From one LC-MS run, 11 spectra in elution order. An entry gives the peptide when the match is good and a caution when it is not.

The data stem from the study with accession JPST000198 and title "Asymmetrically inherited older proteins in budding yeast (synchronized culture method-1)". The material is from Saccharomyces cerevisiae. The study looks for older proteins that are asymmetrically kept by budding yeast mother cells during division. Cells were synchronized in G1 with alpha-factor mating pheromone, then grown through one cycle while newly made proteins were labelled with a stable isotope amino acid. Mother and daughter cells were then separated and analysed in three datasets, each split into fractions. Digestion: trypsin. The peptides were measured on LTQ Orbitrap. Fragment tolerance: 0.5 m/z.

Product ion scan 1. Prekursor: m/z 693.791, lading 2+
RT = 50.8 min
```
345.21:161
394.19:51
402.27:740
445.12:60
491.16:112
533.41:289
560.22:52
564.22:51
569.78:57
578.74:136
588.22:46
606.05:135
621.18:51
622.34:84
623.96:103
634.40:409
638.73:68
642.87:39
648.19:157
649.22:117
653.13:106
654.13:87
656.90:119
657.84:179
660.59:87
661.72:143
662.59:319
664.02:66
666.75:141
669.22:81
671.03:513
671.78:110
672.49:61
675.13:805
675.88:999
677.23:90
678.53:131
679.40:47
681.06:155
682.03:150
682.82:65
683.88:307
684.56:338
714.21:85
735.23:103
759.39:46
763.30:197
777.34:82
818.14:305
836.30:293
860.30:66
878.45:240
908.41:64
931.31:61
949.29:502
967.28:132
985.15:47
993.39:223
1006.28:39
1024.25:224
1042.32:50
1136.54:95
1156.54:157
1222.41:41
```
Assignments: y3 +PTK (345.21); y4 +G (402.27); y5 +M (533.41); y6 +T (634.40); y7 +E (763.30); y8 +D (878.45); y9 +D (993.39); y10 +Y (1156.54); y10²⁺ (578.74); b3 +ETY (394.19); b9 (1042.32); y10-H2O²⁺ (569.78); b4-H2O (491.16); b6-H2O (735.23); b7-H2O (836.30); b8-H2O (967.28); b11-H2O (1222.41); parent-H2O²⁺ (684.56)
Match: ETYDDETMGPTK - 99%
Protein: Uncharacterized protein YFR016C (YFR016C, P43597)
Organism: Saccharomyces cerevisiae
Order taken from the database: E1-T2, P10-K12

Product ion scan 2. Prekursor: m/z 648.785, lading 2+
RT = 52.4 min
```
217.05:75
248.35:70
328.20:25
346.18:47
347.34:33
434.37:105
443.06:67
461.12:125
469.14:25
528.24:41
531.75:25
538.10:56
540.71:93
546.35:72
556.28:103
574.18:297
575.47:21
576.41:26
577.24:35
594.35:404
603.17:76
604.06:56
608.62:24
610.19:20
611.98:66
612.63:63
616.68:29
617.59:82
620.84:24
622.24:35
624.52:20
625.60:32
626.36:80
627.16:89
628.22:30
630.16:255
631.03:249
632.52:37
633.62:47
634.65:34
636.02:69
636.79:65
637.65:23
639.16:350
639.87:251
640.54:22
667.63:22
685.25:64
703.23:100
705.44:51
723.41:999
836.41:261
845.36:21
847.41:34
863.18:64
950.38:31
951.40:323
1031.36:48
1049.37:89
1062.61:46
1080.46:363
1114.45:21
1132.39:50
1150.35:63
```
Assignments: y4 (434.37); y5 +C(+57.02) (594.35); y6 +E (723.41); y7 +I (836.41); y8 +D (951.40); y9 +E (1080.46); y9²⁺ (540.71); b2 +TD (217.05); b3 +E (346.18); b4 +D (461.12); b5 +I (574.18); b6 +E (703.23); b7 +C(+57.02) (863.18); b8 +S (950.38); b9 +V (1049.37); b10 +T (1150.35); y5-NH3 (577.24); b3-H2O (328.20); b4-H2O (443.06); b5-H2O (556.28); b6-H2O (685.25); b7-H2O (845.36); b9-H2O (1031.36); b10-H2O (1132.39); parent-H2O²⁺ (639.87)
Match: TDEDIEC(+57.02)SVTK - 99%
Protein: Down-regulator of invasive growth 2 (DIG2, Q03373)
Organism: Saccharomyces cerevisiae
Order taken from the database: T1-D2

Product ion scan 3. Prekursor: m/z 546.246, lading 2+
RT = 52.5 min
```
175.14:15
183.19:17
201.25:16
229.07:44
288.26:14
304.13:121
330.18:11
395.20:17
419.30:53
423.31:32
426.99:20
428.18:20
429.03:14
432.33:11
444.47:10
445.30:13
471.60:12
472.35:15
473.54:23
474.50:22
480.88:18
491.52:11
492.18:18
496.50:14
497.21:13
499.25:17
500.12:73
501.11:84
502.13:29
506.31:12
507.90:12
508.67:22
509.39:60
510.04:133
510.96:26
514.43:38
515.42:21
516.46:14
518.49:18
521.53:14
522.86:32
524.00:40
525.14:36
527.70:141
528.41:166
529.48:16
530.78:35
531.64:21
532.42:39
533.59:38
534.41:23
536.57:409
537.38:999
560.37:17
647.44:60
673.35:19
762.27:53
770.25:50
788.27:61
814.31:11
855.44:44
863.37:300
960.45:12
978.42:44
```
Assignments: y2 +ER (304.13); y3 +D (419.30); y5 +DI (647.44); y6 +D (762.27); y7 +T (863.37); y8 +D (978.42); b2 +ID (229.07); b7 (788.27); b7-H2O (770.25); parent-H2O²⁺ (537.38)
Match: IDTDDIDER - 99%
Protein: Pre-mRNA-splicing factor URN1 (URN1, Q06525)
Organism: Saccharomyces cerevisiae
Order taken from the database: D5-I6, E8-R9

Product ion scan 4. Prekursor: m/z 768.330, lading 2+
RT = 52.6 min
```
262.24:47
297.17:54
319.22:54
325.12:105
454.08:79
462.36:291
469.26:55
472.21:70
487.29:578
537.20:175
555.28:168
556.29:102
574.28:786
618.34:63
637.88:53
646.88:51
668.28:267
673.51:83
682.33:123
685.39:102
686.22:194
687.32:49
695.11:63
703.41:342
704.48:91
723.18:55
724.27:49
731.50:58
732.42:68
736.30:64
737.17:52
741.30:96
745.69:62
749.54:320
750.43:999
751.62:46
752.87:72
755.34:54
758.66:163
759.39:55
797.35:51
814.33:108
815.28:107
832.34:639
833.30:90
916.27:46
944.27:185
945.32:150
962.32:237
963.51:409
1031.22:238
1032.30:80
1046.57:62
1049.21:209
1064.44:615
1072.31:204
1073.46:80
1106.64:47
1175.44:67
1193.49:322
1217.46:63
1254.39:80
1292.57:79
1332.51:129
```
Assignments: y3 +DGK (319.22); y5 +PA (487.29); y6 +S (574.28); y7 +E (703.41); y8 +E (832.34); y9 +M (963.51); y10 +T (1064.44); y11 +E (1193.49); y12 +V (1292.57); y12²⁺ (646.88); b4 (472.21); b8 (962.32); b11 +SPA (1217.46); b12 +D (1332.51); y5-H2O (469.26); y7-H2O (685.39); y8-H2O (814.33); y10-H2O (1046.57); y11-H2O (1175.44); b3-H2O (325.12); b4-H2O (454.08); b5-H2O (555.28); b6-H2O (686.22); b8-H2O (944.27); parent-H2O²⁺ (759.39); y7 13C (704.48)
Match: ENVETMEESPADGK - 99%
Protein: DnaJ-like protein 1 (DJP1, P40564)
Organism: Saccharomyces cerevisiae
Order taken from the database: E1-N2, P10-A11, G13-K14

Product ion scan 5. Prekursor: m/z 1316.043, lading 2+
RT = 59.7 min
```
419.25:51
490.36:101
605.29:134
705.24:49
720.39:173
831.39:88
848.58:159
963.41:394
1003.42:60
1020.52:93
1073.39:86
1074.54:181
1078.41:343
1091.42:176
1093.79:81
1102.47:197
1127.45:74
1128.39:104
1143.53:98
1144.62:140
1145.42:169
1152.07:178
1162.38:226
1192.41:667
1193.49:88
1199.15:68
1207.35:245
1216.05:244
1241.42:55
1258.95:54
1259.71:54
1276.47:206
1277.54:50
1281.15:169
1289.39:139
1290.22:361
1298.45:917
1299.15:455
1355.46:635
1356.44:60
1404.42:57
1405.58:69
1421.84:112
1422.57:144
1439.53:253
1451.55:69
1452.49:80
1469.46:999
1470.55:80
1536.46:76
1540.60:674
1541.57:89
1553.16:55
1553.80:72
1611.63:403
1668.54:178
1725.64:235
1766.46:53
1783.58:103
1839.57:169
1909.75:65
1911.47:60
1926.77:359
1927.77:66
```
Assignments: y3 +DER (419.25); y4 +A (490.36); y5 +D (605.29); y6 +D (720.39); y7 +Q (848.58); y8 +D (963.41); y9 +D (1078.41); y10 +N (1192.41); y11 +Y (1355.46); y12 +N (1469.46); y13 +A (1540.60); y14 +A (1611.63); y15 +N (1725.64); y16 +N (1839.57); y17 +S (1926.77); y19²⁺ +YN (1102.47); y20²⁺ +V (1152.07); y21²⁺ +Q (1216.05); b6 (705.24); b9 +SNN (1020.52); b10 +A (1091.42); b11 +A (1162.38); b12 +N (1276.47); b13 +Y (1439.53); b14 +N (1553.80); b15 +D (1668.54); b16 +D (1783.58); y7-NH3 (831.39); y12-H2O (1451.55); y12-NH3 (1452.49); y17-NH3 (1909.75); b9-NH3 (1003.42); b10-H2O (1073.39); b10-NH3 (1074.54); b11-H2O (1144.62); b11-NH3 (1145.42); b13-NH3 (1422.57); b14-NH3 (1536.46); y10 13C (1193.49); b12 13C (1277.54); y11 13C (1356.44); y12 13C (1470.55); y13 13C (1541.57); y17 13C (1927.77)
Match: SIQVYNSNNAANYNDDQDDADER - 99%
Protein: DNA replication licensing factor MCM3 (MCM3, P24279)
Organism: Saccharomyces cerevisiae
Order taken from the database: S1-I2, Y5-N6, D21-R23

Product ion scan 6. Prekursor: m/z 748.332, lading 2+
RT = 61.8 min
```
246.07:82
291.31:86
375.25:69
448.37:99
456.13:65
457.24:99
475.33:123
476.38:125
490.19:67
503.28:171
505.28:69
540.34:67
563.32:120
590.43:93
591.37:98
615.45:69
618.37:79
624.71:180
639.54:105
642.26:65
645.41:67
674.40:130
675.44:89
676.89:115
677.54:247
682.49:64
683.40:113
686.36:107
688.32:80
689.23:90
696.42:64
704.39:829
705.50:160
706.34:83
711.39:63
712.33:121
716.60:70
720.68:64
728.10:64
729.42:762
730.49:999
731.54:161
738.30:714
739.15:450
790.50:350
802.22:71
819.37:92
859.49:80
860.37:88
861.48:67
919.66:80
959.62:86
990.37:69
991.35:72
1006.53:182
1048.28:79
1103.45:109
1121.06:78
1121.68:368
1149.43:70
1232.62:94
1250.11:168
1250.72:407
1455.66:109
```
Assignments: y4 (448.37); y5 +D (563.32); y6 +N (677.54); y7 +I (790.50); y8 +E (919.66); y9 +S (1006.53); y10 +D (1121.68); y11 +E (1250.72); b2 +NM (246.07); b3 +E (375.25); b4 +D (490.19); b7 +SEI (819.37); b9 +ND (1048.28); b10 +T (1149.43); y11-H2O (1232.62); y12-H2O²⁺ (682.49); b6-H2O (688.32); b6-NH3 (689.23); b7-NH3 (802.22)
Match: NMEDSEINDTLSK - 99%
Protein: General transcription and DNA repair factor IIH subunit TFB6 (TFB6, Q08816)
Organism: Saccharomyces cerevisiae
Order taken from the database: N1-M2, L11-K13

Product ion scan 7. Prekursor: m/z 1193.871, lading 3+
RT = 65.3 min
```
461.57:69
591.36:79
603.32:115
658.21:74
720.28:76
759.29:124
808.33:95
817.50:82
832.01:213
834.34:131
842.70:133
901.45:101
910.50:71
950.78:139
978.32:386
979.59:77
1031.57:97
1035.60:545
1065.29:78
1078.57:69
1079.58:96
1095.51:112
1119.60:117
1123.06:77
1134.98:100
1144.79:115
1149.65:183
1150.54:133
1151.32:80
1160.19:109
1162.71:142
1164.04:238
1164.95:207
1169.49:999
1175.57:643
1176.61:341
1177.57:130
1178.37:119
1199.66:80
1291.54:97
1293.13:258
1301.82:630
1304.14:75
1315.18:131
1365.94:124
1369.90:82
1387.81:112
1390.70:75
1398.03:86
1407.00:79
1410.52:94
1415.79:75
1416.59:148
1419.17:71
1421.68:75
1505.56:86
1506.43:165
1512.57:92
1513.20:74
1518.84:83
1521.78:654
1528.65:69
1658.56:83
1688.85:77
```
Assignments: y16²⁺ (910.50); y18²⁺ +NQ (1031.57); y19²⁺ +Q (1095.51); y23²⁺ (1301.82); y24²⁺ +Q (1365.94); y27²⁺ +PSQ (1521.78); b8 (978.32); b12 (1390.70); b13 +Q (1518.84); b29²⁺ (1688.85)
Match: MDYQPSQQPDSLQNQGFQQQQEQQQGTVEGK - 60%; alternatively something else - 40%

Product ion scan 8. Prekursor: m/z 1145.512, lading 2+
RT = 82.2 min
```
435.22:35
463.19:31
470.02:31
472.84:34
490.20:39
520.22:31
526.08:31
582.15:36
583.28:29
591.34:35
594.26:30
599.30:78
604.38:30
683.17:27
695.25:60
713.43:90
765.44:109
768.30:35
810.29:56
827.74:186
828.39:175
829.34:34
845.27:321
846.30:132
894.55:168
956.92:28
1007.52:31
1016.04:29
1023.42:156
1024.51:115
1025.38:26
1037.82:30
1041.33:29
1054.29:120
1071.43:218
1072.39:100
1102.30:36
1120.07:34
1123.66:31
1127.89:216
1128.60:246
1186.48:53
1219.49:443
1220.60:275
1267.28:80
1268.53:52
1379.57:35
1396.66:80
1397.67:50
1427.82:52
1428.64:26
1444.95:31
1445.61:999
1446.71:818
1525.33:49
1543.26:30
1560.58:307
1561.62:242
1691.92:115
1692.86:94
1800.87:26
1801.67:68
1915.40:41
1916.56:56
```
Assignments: y4 (490.20); y6 +FQ (765.44); y7 +E (894.55); y8 +E (1023.42); y10 +PV (1219.49); y12 +PE (1445.61); y13 +D (1560.58); y14 +M (1691.92); b4 (470.02); b5 +E (599.30); b7 +MD (845.27); b9 +PE (1071.43); b12 +PVE (1396.66); b15 +EFQ (1800.87); y12-H2O (1427.82); b5-NH3 (582.15); b6-NH3 (713.43); b7-NH3 (828.39); b9-NH3 (1054.29); b12-NH3 (1379.57); b7-NH3 13C (829.34); b7 13C (846.30); y8 13C (1024.51); b9 13C (1072.39); y10 13C (1220.60); b12 13C (1397.67); y12 13C (1446.71); y13 13C (1561.62); y14 13C (1692.86)
Match: LQNNEMDPEPVEEFQDDIK - 99%
Protein: General negative regulator of transcription subunit 5 (NOT5, Q12514)
Organism: Saccharomyces cerevisiae
Order taken from the database: L1-N4, P8-E9, P10-V11, F14-Q15, D16-K19

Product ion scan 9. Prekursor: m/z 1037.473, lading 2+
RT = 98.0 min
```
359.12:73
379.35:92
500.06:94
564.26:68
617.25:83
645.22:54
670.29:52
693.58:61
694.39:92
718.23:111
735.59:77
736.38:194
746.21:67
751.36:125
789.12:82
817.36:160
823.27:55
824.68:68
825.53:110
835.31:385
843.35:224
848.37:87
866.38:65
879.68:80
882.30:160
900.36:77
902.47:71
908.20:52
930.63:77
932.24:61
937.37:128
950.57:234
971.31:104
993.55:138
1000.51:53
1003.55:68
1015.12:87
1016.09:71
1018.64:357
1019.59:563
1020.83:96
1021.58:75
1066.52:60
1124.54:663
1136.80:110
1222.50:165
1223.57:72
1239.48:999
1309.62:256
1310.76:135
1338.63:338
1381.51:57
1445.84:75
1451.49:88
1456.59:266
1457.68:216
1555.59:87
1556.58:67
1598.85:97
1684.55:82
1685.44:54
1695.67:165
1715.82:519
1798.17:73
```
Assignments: y3 +FGR (379.35); y7 (693.58); y11 (1124.54); y12 +D (1239.48); y13 +V (1338.63); y14 +I (1451.49); y15 +F (1598.85); y17²⁺ +TC(+57.02) (930.63); b6 (736.38); b7 +V (835.31); b8 +D (950.57); b12 (1381.51); b16 (1695.67); y12-NH3 (1222.50); b6-H2O (718.23); b7-H2O (817.36); b8-H2O (932.24); y12-NH3 13C (1223.57)
Match: DVTC(+57.02)FIVDPSC(+57.02)SGSGIFGR - 99%
Protein: 25S rRNA (cytosine(2278)-C(5))-methyltransferase (RCM1, P53972)
Organism: Saccharomyces cerevisiae
Order taken from the database: D1-V2, T3-C4, P9-S12, G13-I16, F17-R19

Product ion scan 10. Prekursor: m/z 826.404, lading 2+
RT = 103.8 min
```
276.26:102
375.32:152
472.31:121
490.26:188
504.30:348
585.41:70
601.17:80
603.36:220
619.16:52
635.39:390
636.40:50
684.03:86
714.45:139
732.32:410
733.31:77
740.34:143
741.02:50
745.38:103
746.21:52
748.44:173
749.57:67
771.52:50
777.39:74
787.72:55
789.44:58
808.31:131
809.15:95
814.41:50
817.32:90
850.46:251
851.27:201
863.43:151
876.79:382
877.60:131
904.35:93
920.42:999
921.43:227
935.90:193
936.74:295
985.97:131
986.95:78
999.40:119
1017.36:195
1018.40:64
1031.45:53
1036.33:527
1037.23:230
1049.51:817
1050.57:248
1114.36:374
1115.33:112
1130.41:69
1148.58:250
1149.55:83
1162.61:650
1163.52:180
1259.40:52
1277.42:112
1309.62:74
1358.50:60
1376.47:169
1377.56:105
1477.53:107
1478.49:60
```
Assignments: y2 +TR (276.26); y3 +V (375.32); y4 +E (504.30); y5 +M (635.39); y6 +I (748.44); y7 +D (863.43); y8 +G (920.42); y9 +E (1049.51); y10 +L (1162.61); y11 +F (1309.62); y12²⁺ +G (684.03); y13²⁺ +L (740.34); b5 (490.26); b6 +L (603.36); b7 +E (732.32); b8 +G (789.44); b9 +D (904.35); b11 +IM (1148.58); y9-H2O (1031.45); b5-H2O (472.31); b6-H2O (585.41); b7-H2O (714.45); b8-H2O (771.52); b11-H2O (1130.41); b13-H2O (1358.50); parent-H2O²⁺ (817.32); y5 13C (636.40); b7 13C (733.31); y6 13C (749.57); y8 13C (921.43); y9 13C (1050.57); b11 13C (1149.55); y10 13C (1163.52)
Match: GDLGFLEGDIMEVTR - 99%
Protein: Cytokinesis protein 3 (CYK3, Q07533)
Organism: Saccharomyces cerevisiae
Order taken from the database: G1-D2, T14-R15

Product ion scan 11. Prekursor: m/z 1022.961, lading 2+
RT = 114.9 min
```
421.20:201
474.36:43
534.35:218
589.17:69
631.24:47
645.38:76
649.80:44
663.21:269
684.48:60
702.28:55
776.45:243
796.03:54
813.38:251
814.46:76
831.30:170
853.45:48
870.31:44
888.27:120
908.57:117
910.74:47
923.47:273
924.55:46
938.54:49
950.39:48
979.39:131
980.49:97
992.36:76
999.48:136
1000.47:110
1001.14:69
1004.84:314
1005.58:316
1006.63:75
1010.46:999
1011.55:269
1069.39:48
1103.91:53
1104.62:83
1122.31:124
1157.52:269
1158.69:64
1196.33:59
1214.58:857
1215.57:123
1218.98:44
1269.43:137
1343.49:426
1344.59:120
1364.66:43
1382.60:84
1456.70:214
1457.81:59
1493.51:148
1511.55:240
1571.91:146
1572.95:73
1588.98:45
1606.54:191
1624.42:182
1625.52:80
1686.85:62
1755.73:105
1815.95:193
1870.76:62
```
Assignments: y3 +MDR (421.20); y4 +I (534.35); y5 +E (663.21); y6 +L (776.45); y7 +F (923.47); y8 +S (1010.46); y9 +F (1157.52); y10 +G (1214.58); y11 +E (1343.49); y12 +L (1456.70); y13 +D (1571.91); y14 +D (1686.85); y15 +E (1815.95); y15²⁺ (908.57); b4 (474.36); b5 +D (589.17); b6 +L (702.28); b7 +E (831.30); b8 +G (888.27); b10 +FS (1122.31); b11 +F (1269.43); b12 +L (1382.60); b13 +E (1511.55); b15 +IM (1755.73); b16 +D (1870.76); y5-H2O (645.38); y8-H2O (992.36); b7-H2O (813.38); b8-H2O (870.31); b12-H2O (1364.66); b13-H2O (1493.51); b14-H2O (1606.54); y7 13C (924.55); y8 13C (1011.55); y9 13C (1158.69); y10 13C (1215.57); y11 13C (1344.59); y12 13C (1457.81); y13 13C (1572.95)
Match: TQEDDLEGFSFLEIMDR - 99%
Protein: Uncharacterized protein YJR142W (YJR142W, P47173)
Organism: Saccharomyces cerevisiae
Order taken from the database: T1-Q2